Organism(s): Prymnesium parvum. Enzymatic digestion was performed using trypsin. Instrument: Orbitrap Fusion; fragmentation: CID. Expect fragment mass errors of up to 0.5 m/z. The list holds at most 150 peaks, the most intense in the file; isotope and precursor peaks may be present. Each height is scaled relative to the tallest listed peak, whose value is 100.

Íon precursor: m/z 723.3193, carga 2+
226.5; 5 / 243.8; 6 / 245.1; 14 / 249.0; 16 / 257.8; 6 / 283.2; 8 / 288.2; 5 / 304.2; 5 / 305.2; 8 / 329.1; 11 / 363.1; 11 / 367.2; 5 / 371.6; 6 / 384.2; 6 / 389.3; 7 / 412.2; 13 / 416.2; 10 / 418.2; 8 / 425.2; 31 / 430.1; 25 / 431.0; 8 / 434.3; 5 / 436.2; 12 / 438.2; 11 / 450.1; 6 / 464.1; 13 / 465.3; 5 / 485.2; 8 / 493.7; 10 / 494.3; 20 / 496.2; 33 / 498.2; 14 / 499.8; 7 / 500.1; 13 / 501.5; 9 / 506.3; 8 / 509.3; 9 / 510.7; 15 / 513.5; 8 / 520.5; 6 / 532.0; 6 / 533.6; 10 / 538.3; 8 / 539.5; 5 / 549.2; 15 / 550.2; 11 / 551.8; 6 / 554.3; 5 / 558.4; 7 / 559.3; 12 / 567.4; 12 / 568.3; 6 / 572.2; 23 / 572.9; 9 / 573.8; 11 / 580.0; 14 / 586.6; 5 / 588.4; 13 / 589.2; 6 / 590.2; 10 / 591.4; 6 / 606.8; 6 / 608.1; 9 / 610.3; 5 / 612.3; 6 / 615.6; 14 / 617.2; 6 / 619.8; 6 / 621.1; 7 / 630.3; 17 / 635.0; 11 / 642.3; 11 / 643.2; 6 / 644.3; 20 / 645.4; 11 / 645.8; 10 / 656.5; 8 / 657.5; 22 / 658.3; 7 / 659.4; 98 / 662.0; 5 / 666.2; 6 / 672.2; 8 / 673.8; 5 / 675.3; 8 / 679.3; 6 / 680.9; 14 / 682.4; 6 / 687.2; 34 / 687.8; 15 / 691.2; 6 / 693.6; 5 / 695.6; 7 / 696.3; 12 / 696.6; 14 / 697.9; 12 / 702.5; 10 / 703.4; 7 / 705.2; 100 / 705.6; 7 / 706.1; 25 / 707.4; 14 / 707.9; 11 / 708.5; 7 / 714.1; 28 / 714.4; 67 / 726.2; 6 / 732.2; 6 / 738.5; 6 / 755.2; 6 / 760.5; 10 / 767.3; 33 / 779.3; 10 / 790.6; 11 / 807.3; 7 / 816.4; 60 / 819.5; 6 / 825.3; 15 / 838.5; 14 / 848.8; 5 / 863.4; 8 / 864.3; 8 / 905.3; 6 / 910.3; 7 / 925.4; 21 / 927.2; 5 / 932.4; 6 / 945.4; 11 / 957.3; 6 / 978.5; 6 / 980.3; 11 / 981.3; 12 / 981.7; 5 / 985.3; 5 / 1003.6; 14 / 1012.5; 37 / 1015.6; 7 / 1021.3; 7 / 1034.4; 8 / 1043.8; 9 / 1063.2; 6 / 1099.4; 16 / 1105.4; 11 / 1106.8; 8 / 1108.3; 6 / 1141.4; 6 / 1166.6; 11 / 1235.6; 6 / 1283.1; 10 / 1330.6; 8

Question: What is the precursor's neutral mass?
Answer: 1444.624 Da, where the mass equals 2 times (m/z − 1.00728).

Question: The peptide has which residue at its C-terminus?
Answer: Lysine, K.

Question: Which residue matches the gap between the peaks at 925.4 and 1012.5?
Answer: The residue matching the gap of 87.1 is serine (S), residue mass 87.0.

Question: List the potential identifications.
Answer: ASSTSSSAAEAAYDK (99%)

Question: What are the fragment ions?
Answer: y3 (425.2) | y4 (496.2) | y5 (567.4) | y6 (696.3) | y7 (767.3) | y8 (838.5) | y9 (925.4) | y10 (1012.5) | y11 (1099.4) | y13^2+ (644.3) | y14^2+ (687.8) | b5 (434.3) | b7 (608.1) | b12 (1021.3) | y2-NH3 (245.1) | y5-H2O (549.2) | b4-H2O (329.1) | b5-H2O (416.2) | b7-H2O (590.2) | b9-H2O (732.2) | b11-H2O (932.4) | parent-H2O^2+ (714.4)

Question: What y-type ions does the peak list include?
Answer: y3, y4, y5, y6, y7, y8, y9, y10, y11, y13 and y14.

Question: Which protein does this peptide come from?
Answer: Altered inheritance of mitochondria protein 24, mitochondrial (AB1Y20_005680, A0AB34J4T9), residues 17 to 31.

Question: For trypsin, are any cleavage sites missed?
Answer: Zero.

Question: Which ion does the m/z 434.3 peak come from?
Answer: Ion b5 is the peak at m/z 434.3: the first 5 residues (ASSTS), charge 1+.